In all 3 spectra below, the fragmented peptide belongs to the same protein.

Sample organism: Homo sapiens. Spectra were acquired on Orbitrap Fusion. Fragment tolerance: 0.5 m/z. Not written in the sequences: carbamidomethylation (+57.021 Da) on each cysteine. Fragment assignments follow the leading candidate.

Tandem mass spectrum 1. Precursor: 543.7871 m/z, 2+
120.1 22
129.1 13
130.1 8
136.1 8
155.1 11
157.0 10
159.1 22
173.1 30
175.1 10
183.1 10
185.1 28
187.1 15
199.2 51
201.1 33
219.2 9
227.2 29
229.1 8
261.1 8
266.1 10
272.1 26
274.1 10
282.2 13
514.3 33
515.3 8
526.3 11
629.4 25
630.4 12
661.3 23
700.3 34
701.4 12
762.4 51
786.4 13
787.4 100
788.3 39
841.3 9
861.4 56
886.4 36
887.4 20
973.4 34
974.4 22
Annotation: 185.1 [y1], 514.3 [y4], 629.4 [y5], 700.3 [y6], 787.4 [y7], 886.4 [y8], 973.4 [y9], 201.1 [b2], 183.1 [b2-H2O], 282.2 [b3-H2O], 173.1 [a2], 272.1 [y2 or a3], 515.3 [y4 isotope], 630.4 [y5 isotope], 701.4 [y6 isotope], 788.3 [y7 isotope], 887.4 [y8 isotope], 974.4 [y9 isotope]
Assignment: LSVSADLESR(+10.01) [0.99]

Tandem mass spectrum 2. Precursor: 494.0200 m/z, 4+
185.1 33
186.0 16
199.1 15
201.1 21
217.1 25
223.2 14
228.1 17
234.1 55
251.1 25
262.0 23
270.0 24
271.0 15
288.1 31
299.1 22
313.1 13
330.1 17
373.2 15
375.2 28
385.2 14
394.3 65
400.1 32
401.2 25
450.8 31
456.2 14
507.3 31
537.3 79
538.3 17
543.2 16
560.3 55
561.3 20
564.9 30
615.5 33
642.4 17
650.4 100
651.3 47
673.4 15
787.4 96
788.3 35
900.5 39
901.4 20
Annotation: 185.1 [y1], 313.1 [y2], 400.1 [y3], 537.3 [y4], 650.4 [y5], 787.4 [y6], 394.3 [y6(2+)], 900.5 [y7], 450.8 [y7(2+)], 507.3 [y8(2+)], 564.9 [y9(2+)], 615.5 [y10(2+)], 262.0 [b2], 375.2 [b3], 560.3 [b5], 673.4 [b6], 543.2 [b5-NH3], 234.1 [a2], 538.3 [y4 isotope], 561.3 [b5 isotope], 651.3 [y5 isotope], 788.3 [y6 isotope], 901.4 [y7 isotope]
Assignment: NFLNAIATDIIHLHSQR(+10.01) [0.99]

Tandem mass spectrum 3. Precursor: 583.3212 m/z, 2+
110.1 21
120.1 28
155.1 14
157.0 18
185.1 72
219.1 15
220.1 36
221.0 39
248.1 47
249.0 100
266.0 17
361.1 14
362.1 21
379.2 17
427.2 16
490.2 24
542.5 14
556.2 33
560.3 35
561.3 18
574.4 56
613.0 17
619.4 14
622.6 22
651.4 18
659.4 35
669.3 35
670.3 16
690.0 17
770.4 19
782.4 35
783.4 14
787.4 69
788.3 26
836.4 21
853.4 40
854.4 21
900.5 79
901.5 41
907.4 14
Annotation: 185.1 [y1], 560.3 [y4], 659.4 [y5], 787.4 [y6], 900.5 [y7], 266.0 [b2], 379.2 [b3], 770.4 [y6-NH3], 248.1 [b2-H2O], 249.0 [b2-NH3], 361.1 [b3-H2O], 362.1 [b3-NH3], 490.2 [b4-NH3], 574.4 [p-H2O(2+)], 110.1 [H immonium], 120.1 [F immonium], 788.3 [y6 isotope], 901.5 [y7 isotope]
Assignment: QHIQVFIDR(+10.01) [0.99]

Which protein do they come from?
ATP-binding cassette sub-family F member 3 (ABCF3, Q9NUQ8).

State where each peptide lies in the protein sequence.
NFLNAIATDIIHLHSQR (385-401), QHIQVFIDR (435-443), LSVSADLESR (511-520).

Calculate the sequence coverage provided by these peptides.
36 of 709 residues, which is 5%.